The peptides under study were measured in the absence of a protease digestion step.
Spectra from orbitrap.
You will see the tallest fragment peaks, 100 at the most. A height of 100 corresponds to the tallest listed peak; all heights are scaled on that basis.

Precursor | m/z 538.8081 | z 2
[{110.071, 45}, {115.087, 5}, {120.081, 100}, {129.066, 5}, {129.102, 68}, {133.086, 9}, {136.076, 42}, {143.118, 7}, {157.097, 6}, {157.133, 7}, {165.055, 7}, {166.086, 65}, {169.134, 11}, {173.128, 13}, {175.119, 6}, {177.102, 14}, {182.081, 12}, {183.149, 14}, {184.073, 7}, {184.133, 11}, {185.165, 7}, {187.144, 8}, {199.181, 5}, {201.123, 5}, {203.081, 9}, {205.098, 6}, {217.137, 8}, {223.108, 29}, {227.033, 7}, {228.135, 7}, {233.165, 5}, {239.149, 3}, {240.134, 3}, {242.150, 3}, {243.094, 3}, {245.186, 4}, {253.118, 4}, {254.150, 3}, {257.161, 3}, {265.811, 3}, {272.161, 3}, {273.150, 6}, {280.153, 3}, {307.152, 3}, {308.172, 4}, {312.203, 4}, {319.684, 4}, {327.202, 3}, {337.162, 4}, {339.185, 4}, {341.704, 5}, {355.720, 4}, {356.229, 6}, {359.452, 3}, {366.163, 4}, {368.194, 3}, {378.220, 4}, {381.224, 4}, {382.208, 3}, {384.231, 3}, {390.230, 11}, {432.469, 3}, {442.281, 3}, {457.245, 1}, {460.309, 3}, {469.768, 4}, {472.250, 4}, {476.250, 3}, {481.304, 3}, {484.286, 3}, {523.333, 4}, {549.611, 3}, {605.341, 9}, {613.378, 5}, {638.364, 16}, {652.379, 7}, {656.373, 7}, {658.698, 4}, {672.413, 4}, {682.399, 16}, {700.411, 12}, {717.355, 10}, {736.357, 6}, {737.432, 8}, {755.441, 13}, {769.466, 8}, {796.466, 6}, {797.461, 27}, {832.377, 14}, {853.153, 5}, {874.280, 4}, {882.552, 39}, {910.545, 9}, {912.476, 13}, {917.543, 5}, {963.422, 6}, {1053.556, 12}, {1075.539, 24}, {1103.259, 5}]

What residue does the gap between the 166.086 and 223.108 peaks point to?
Gap: 57.022 | Match: glycine (G) | Residue mass: 57.021

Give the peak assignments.
* 166.086 = y1 +F
* 223.108 = y2 +G
* 257.161 = b2 +KQ
* 356.229 = b3 +V
* 484.286 = b4 +Q
* 656.373 = b6 +AT
* 755.441 = b7 +V
* 378.220 = b7++
* 205.098 = y2-H2O
* 239.149 = b2-H2O
* 240.134 = b2-NH3
* 638.364 = b6-H2O
* 319.684 = b6-H2O++
* 737.432 = b7-H2O
* 254.150 = int(ATV-H2O)
* 272.161 = int(ATV)
* 120.081 = imm. F

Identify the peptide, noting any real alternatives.
#1 KQVQATVVGF (high, 99%)
Likely co-fragmented peptide: KQRISSPLF, charge 2, m/z 538.32; its peaks: b5 613.378, b6 700.411, b7 797.461, b8 910.545